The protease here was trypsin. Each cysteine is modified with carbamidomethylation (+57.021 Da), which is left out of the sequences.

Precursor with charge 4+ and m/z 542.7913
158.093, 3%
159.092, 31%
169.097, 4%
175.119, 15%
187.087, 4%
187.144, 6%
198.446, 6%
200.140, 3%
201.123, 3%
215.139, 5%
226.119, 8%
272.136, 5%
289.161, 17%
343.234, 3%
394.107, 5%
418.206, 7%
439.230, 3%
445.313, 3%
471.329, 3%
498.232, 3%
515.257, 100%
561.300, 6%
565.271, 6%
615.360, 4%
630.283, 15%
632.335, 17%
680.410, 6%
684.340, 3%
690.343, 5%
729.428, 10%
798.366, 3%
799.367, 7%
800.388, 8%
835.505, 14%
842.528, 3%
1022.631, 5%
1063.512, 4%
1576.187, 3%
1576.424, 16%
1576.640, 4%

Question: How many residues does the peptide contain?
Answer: The peptide is 18 residues long.

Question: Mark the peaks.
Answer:
y1 175.119
y2 289.161
y3 418.206
y4 515.257
y5 630.283
y7 800.388
b3 343.234
b4 471.329
b9 1022.631
y1-NH3 158.093
y2-NH3 272.136
y4-NH3 498.232
internal TI-CO 187.144
internal TI 215.139
internal PNNL 439.230
immonium W 159.092

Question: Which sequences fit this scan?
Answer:
1. KTIKPNNLLWCGLDPENR (confidence 0.90)

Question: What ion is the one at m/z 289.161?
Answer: Ion y2 is the peak at m/z 289.161: the last 2 residues (NR), charge 1+.

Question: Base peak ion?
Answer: Ion y4 is the peak at m/z 515.257: the last 4 residues (PENR), charge 1+.

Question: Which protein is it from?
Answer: SH2 domain-containing protein (A0A5K4F499), residues 1103 to 1120 (not unique: other genes encoding it, 2).

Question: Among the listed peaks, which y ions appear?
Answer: y1, y2, y3, y4, y5 and y7.